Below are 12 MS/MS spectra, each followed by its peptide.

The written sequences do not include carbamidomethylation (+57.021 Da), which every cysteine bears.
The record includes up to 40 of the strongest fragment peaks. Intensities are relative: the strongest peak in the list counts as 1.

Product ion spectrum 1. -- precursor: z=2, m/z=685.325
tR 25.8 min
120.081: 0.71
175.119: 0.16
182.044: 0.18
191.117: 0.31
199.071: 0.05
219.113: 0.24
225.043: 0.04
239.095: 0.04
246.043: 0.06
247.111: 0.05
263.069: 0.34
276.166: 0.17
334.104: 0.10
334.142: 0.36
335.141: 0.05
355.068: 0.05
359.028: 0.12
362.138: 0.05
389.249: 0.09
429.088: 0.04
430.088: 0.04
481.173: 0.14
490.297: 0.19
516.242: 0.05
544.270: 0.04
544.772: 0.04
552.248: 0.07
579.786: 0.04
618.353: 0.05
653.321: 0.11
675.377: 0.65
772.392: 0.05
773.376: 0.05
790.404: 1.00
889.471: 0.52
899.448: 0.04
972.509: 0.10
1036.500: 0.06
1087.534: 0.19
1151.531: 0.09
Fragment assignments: {"imm F": 120.081, "y1": 175.119, "a2": 191.117, "b2": 219.113, "int M[+15.9949]V": 247.111, "int DM[+15.9949]": 263.069, "y2": 276.166, "int ADM[+15.9949]": 334.104, "b3": 334.142, "int DM[+15.9949]V": 362.138, "y3": 389.249, "b4": 481.173, "y4": 490.297, "b5-64": 516.242, "y5": 618.353, "prec-64^2": 653.321, "y6": 675.377, "y7-18": 772.392, "y7-17": 773.376, "y7": 790.404, "y8": 889.471, "y9-64": 972.509, "y9": 1036.500, "y10-64": 1087.534, "y10": 1151.531}
Candidate peptides:
- FADM[+15.9949]VDGQTITR (firm, 99%)
Theoretical neutral mass: 1368.6344 Da | Order not shown by the fragments: F1-A2

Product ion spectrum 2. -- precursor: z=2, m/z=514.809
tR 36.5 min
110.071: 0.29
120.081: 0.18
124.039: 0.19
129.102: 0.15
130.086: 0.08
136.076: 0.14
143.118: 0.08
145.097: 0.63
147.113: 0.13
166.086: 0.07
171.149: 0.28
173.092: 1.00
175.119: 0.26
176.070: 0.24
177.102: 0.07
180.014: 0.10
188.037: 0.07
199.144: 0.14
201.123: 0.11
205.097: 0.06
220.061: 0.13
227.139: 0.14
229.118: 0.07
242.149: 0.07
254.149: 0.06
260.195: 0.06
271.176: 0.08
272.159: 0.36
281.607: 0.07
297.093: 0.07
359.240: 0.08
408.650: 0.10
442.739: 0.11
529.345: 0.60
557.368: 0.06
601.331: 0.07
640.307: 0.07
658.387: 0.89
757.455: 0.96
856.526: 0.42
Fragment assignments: {"a2": 145.097, "int VV-28": 171.149, "b2": 173.092, "y1": 175.119, "int VV": 199.144, "int VE-28": 201.123, "int VE": 229.118, "int GLA": 242.149, "b3-18": 254.149, "y2-17": 271.176, "b3": 272.159, "y3": 359.240, "y5": 529.345, "y6": 658.387, "y7": 757.455, "y8": 856.526}
Candidate peptides:
- TAVVEGLALR (firm, 99%)
Theoretical neutral mass: 1027.6026 Da | Order not shown by the fragments: T1-A2, G6-L7, A8-L9

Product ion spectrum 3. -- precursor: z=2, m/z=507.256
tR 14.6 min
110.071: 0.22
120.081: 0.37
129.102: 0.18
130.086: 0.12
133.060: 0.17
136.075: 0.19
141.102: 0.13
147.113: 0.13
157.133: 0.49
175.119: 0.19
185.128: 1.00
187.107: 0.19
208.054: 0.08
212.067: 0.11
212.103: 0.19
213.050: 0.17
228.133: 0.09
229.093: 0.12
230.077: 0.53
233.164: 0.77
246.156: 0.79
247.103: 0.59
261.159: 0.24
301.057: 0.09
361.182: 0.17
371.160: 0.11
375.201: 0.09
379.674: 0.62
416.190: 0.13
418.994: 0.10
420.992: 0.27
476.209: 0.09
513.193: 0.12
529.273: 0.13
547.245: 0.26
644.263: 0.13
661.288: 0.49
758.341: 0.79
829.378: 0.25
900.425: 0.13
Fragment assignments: {"a2": 157.133, "y1": 175.119, "b2": 185.128, "int PN": 212.103, "y2": 246.156, "y3": 361.182, "y7-17^2": 371.160, "y7^2": 379.674, "y4": 476.209, "int PNADD": 513.193, "y5": 547.245, "y6-17": 644.263, "y6": 661.288, "y7": 758.341, "y8": 829.378}
Candidate peptides:
- LAAPNADDAR (firm, 99%)
Theoretical neutral mass: 1012.4938 Da | Order not shown by the fragments: L1-A2

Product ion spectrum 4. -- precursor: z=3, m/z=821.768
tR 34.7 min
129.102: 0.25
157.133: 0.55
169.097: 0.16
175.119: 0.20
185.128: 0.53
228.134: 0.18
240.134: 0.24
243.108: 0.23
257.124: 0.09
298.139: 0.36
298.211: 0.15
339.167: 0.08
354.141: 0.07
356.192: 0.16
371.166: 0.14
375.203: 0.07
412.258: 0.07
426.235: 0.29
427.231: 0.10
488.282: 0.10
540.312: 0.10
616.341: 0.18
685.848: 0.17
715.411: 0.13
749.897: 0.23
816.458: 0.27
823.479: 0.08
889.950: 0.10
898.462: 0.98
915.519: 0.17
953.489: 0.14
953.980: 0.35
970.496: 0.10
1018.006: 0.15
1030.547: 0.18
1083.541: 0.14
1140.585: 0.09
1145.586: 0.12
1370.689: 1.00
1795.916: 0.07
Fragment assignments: {"a2": 157.133, "int PA": 169.097, "y1": 175.119, "b2": 185.128, "int IN": 228.134, "int NQ": 243.108, "int QQ": 257.124, "int PAE": 298.139, "b3": 298.211, "int INQ": 356.192, "int NQQ": 371.166, "y3": 375.203, "b4": 412.258, "int PAEK": 426.235, "y4": 488.282, "b5": 540.312, "y5": 616.341, "y12^2": 685.848, "y6": 715.411, "y13^2": 749.897, "y7": 816.458, "y16-17^2": 889.950, "y16^2": 898.462, "y8": 915.519, "y17-18^2": 953.489, "y17-17^2": 953.980, "y18-17^2": 1018.006, "y9": 1030.547, "y19^2": 1083.541, "y10": 1145.586, "y12": 1370.689, "y16": 1795.916}
Candidate peptides:
- AIINQQPAEKPQDDVTVQLAER (firm, 99%)
Theoretical neutral mass: 2462.2765 Da | Order not shown by the fragments: A1-I2, P7-E9, P11-Q12, A20-E21

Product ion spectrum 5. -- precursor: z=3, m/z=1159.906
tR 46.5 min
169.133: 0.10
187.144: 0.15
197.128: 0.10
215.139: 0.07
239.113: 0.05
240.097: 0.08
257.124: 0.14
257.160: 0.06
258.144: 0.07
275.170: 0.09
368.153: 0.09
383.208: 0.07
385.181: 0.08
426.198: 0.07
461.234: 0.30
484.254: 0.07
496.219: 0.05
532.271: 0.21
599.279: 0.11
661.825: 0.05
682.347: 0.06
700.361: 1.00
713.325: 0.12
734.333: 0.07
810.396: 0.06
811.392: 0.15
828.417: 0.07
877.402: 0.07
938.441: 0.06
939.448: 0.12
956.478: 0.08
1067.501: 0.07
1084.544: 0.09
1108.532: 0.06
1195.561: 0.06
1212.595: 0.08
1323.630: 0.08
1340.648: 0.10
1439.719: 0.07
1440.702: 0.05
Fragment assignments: {"a2": 187.144, "b2-18": 197.128, "b2": 215.139, "int QQ": 257.124, "y2-18": 257.160, "y2-17": 258.144, "y2": 275.170, "int PVW": 383.208, "int QQQ": 385.181, "int PAAGE": 426.198, "y4": 461.234, "int PVWT": 484.254, "y5": 532.271, "int PVWTD": 599.279, "y12-18^2": 661.825, "y7-18": 682.347, "y7": 700.361, "int PVWTDN": 713.325, "y8-17": 811.392, "y8": 828.417, "y9-17": 939.448, "y9": 956.478, "y10-17": 1067.501, "y10": 1084.544, "y11-17": 1195.561, "y11": 1212.595, "y12-17": 1323.630, "y12": 1340.648, "y13": 1439.719}
Candidate peptides:
- TIPVWTDNPQGLCQASQAAVQQQQQPAAGEQK (good, 90%)
Theoretical neutral mass: 3476.6743 Da | Order not shown by the fragments: T1-I2, P3-A19, P26-A27, G29-E30, Q31-K32

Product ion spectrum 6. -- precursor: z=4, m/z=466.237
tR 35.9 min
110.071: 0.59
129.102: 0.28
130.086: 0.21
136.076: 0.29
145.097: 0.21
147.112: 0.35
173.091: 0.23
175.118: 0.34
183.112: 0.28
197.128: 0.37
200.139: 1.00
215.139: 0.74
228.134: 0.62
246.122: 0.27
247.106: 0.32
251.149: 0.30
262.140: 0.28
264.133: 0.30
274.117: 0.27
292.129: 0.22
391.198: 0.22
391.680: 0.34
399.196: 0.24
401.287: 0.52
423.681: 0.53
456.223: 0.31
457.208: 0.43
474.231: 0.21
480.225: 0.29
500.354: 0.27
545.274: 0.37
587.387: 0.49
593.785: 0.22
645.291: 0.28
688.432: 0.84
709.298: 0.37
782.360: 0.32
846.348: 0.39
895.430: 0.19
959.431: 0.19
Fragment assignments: {"imm H": 110.071, "y1-18": 129.102, "y1-17": 130.086, "imm Y": 136.076, "y1": 147.112, "y2": 262.140, "a2": 264.133, "b2-18": 274.117, "b2": 292.129, "b3": 391.198, "y6-64^2": 391.680, "y3": 399.196, "y6^2": 423.681, "b4-18": 474.231, "y7^2": 480.225, "b5-18": 545.274, "y9^2": 593.785, "y5": 709.298, "y6-64": 782.360, "y6": 846.348, "y7": 959.431}
Candidate peptides:
- QYVTALNIIHYM[+15.9949]HDK (firm, 99%)
Theoretical neutral mass: 1860.9193 Da | Order not shown by the fragments: Q1-Y2, T4-L6, N7-I8, Y11-M12

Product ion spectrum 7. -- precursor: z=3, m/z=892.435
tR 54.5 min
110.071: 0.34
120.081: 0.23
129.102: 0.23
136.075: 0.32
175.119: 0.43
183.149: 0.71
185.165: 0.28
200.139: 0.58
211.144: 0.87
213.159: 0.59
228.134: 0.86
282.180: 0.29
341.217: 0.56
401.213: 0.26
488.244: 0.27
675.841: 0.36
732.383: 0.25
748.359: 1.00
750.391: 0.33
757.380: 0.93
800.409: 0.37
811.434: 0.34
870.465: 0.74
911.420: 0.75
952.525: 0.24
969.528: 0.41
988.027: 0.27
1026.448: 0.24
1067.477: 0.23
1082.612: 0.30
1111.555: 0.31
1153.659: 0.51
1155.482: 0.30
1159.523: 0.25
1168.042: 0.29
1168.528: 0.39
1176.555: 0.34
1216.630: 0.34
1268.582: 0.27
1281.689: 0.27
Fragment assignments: {"imm Y": 136.075, "y1": 175.119, "a2": 200.139, "b2": 228.134, "b3": 341.217, "y3": 401.213, "y4": 488.244, "y6": 748.359, "y7": 911.420, "y8": 1026.448, "y9": 1155.482, "y20-17^2": 1159.523, "y20^2": 1168.042, "y10": 1268.582}
Candidate peptides:
- NLLPPTQWGSNAQLEDYPYSPER (good, 90%)
Theoretical neutral mass: 2674.2663 Da | Order not shown by the fragments: N1-L2, P4-Q13, P18-Y19, P21-E22

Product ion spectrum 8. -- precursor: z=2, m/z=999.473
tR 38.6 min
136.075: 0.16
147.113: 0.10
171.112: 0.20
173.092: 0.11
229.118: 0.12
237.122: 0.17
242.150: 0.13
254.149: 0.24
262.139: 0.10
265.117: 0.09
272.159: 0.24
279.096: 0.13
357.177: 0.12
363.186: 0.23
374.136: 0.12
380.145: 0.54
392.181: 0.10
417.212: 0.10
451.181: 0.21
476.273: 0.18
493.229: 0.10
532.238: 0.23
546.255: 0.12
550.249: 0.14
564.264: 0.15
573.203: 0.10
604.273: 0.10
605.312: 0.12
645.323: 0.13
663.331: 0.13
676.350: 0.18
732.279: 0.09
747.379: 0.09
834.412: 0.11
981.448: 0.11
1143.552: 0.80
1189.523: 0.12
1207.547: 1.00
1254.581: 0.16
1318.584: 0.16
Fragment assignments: {"imm Y": 136.075, "y1": 147.113, "b2": 171.112, "int AT": 173.092, "int DL": 229.118, "int TY-28": 237.122, "int LQ": 242.150, "b3-18": 254.149, "y2": 262.139, "int TY": 265.117, "b3": 272.159, "int YD": 279.096, "int DLQ": 357.177, "y3": 363.186, "int PEM[+15.9949]": 374.136, "int TYD": 380.145, "int YDL": 392.181, "b4-18": 417.212, "int ATYD": 451.181, "y4": 476.273, "int TYDL": 493.229, "b5-18": 532.238, "b5": 550.249, "y11^2": 604.273, "y5": 605.312, "b6-18": 645.323, "b6": 663.331, "y6": 676.350, "y7": 747.379, "y8": 834.412, "y9": 981.448, "y11-64": 1143.552, "y11-18": 1189.523, "y11": 1207.547, "y12-17": 1318.584}
Candidate peptides:
- VATYDLQPEM[+15.9949]SAAELTDK (firm, 99%)
Theoretical neutral mass: 1996.9299 Da | Order not shown by the fragments: V1-A2, Y4-D5, P8-E9

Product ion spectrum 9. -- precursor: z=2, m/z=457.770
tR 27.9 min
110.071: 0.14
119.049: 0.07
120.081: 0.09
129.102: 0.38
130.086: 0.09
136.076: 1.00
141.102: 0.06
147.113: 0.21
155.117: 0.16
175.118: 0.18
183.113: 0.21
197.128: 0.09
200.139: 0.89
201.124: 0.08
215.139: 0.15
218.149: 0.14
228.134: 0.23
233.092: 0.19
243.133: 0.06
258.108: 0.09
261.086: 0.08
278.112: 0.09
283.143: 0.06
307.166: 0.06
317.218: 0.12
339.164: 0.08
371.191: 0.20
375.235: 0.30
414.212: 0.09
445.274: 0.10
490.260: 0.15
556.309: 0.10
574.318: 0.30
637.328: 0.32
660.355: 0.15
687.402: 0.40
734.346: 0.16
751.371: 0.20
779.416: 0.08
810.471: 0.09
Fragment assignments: {"y1-18": 129.102, "y1-17": 130.086, "y1": 147.113, "a2": 200.139, "y2-17": 201.124, "y2": 218.149, "b2": 228.134, "y3": 317.218, "int IEQ": 371.191, "y4": 445.274, "y5-18": 556.309, "y5": 574.318, "y6": 687.402}
Candidate peptides:
- NLIEQVAK (firm, 99%)
Theoretical neutral mass: 913.5233 Da | Order not shown by the fragments: N1-L2

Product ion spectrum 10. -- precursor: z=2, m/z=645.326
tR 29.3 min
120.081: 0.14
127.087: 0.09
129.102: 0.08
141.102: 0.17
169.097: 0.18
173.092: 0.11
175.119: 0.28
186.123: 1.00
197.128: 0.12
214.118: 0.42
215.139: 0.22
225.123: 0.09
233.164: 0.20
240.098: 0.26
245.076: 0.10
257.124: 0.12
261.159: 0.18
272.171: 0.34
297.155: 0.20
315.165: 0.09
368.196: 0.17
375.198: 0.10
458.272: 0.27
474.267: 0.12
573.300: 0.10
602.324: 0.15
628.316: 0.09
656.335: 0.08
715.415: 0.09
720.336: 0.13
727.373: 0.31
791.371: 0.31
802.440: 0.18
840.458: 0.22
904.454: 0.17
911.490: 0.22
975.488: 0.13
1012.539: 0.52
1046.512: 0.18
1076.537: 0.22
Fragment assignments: {"int TA": 173.092, "y1": 175.119, "a2": 186.123, "int VP": 197.128, "b2": 214.118, "y2": 272.171, "b3-18": 297.155, "b3": 315.165, "b4-18": 368.196, "y4": 458.272, "y5": 573.300, "y6-64": 656.335, "y6": 720.336, "y7-64": 727.373, "y7": 791.371, "y8-64": 840.458, "y8": 904.454, "y9-64": 911.490, "y9": 975.488, "y10-64": 1012.539, "y10": 1076.537}
Candidate peptides:
- NVTALAM[+15.9949]DSVPR (good, 90%)
Theoretical neutral mass: 1288.6445 Da | Order not shown by the fragments: N1-V2, S9-V10

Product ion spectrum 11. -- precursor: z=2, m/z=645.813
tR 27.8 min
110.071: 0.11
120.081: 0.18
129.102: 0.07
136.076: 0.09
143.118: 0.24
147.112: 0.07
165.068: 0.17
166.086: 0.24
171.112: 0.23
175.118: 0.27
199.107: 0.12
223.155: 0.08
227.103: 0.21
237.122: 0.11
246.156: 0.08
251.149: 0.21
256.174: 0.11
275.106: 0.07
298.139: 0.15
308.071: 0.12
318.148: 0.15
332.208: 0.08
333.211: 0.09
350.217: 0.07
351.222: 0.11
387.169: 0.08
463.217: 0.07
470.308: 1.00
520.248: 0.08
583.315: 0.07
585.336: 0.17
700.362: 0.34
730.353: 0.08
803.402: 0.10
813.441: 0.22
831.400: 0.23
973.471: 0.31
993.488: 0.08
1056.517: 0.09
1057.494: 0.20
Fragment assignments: {"a2": 143.118, "b2": 171.112, "y1": 175.118, "y2-18": 256.174, "int M[+15.9949]C": 308.071, "b3": 318.148, "y4": 470.308, "y5": 585.336, "y6": 700.362, "y7": 813.441, "y8": 973.471, "y9-64": 1056.517}
Candidate peptides:
- AVM[+15.9949]CIDDPVVR (firm, 99%)
Theoretical neutral mass: 1289.6108 Da | Order not shown by the fragments: A1-V2, P8-V10

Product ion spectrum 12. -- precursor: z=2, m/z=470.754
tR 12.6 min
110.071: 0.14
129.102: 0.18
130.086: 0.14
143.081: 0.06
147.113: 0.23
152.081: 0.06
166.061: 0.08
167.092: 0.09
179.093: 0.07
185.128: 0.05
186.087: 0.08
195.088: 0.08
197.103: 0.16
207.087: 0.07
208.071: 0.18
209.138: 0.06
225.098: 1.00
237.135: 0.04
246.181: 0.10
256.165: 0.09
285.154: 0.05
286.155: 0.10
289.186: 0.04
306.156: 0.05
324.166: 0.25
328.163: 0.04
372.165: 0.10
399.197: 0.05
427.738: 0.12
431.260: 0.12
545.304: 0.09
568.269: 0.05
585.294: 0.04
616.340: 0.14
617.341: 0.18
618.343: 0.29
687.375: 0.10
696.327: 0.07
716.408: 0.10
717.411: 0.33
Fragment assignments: {"imm H": 110.071, "y1-18": 129.102, "y1-17": 130.086, "y1": 147.113, "int GQ": 186.087, "a2": 197.103, "b2-18": 207.087, "int HV-28": 209.138, "b2": 225.098, "int HV": 237.135, "y2": 246.181, "int GQV": 285.154, "int VW": 286.155, "b3-18": 306.156, "b3": 324.166, "int WGQ": 372.165, "y4": 431.260, "y5": 617.341, "y6": 716.408}
Candidate peptides:
- SHVWGQVK (firm, 99%)
Theoretical neutral mass: 939.4926 Da | Order not shown by the fragments: S1-H2, G5-Q6

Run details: Digestion protease: trypsin. The fragmentation method was HCD, and the measurements were made on Q Exactive.